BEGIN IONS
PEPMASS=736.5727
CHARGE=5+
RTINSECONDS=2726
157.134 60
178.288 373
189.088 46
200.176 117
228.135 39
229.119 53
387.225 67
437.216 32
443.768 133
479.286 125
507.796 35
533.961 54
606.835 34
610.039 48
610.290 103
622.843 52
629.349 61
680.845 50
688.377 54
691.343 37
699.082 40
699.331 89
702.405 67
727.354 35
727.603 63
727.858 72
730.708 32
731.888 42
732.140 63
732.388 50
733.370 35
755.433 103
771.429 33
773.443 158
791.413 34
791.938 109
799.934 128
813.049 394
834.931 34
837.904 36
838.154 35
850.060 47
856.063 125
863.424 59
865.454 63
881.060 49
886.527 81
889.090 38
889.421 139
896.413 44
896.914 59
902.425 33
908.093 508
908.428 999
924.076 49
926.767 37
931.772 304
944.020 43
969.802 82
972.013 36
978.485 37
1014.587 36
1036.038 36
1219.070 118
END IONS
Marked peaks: 189.088 is b2; 228.135 is internal-AGV; 702.405 is b7; 755.433 is b8-H2O; 771.429 is y6; 773.443 is b8; 813.049 is y20^3; 856.063 is y21^3; 886.527 is b9; 889.090 is y22^3; 896.413 is y15^2; 896.914 is y15^2 isotope; 908.093 is y23^3; 908.428 is y23^3 isotope; 931.772 is y24^3; 1014.587 is b11; 1219.070 is y20^2
Likeliest peptide: TSSLSILAIAGVEPYQEKPGEEYMNEAQLAHFR (confidence 90%)
Theoretical neutral mass: 3677.8036 Da
Mass error: +6.4 ppm
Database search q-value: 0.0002

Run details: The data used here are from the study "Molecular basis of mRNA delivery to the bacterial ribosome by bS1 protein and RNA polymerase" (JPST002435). The biological material was derived from Escherichia coli. Recorded for this sample: fraction: peptide SEC fraction 6. The digestion used trypsin. Mass spectrometer: Orbitrap Fusion Lumos. Fragmentation method: HCD.